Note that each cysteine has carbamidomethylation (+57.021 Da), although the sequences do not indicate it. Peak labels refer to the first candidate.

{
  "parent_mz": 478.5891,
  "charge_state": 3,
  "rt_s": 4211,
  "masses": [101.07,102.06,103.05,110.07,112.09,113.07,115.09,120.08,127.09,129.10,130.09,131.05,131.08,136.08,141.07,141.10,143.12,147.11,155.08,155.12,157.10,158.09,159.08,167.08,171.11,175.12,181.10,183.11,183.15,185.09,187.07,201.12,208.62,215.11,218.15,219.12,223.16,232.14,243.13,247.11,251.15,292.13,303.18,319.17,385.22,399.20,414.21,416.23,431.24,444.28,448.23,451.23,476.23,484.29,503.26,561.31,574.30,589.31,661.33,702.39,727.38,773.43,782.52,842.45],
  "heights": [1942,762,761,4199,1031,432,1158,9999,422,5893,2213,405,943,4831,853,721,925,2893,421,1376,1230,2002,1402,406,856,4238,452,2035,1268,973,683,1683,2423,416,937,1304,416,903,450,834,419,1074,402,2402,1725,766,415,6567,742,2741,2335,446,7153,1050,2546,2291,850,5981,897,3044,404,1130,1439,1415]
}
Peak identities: 175.12 is y1; 232.14 is y2; 319.17 is y3; 416.23 is y4; 208.62 is y4++; 503.26 is y5; 574.30 is y6; 661.33 is y7; 476.23 is b4; 589.31 is b5; 702.39 is b6; 773.43 is b7; 158.09 is y1-NH3; 215.11 is y2-NH3; 399.20 is y4-NH3; 243.13 is y5-H2O++; 842.45 is b8-H2O; 183.11 is a2; 448.23 is a4; 561.31 is a5; 131.08 is AS-CO internal; 141.07 is AS-H2O internal; 157.10 is SP-CO internal; 159.08 is AS internal; 167.08 is SP-H2O internal; 185.09 is SP internal; 223.16 is HI-CO internal; 251.15 is HI internal; 101.07 is imm Q; 110.07 is imm H; 112.09 is imm R-NH3
Match: (-17.03)-QVQHILASASPSGR
Est. probability: 0.99
PTMs: cyclisation to pyroglutamate on the N-terminus | Formula: C61H100N20O20 | Theoretical neutral mass: 1432.7423 Da | Precursor mass error: +2.2 ppm | Explained intensity: 55% | Bond coverage: 10 of 13 | Protein: Protein transport protein Sec31A (SEC31A, O94979)

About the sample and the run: Species sampled: Homo sapiens. The sample was digested using trypsin. Fragmentation: HCD.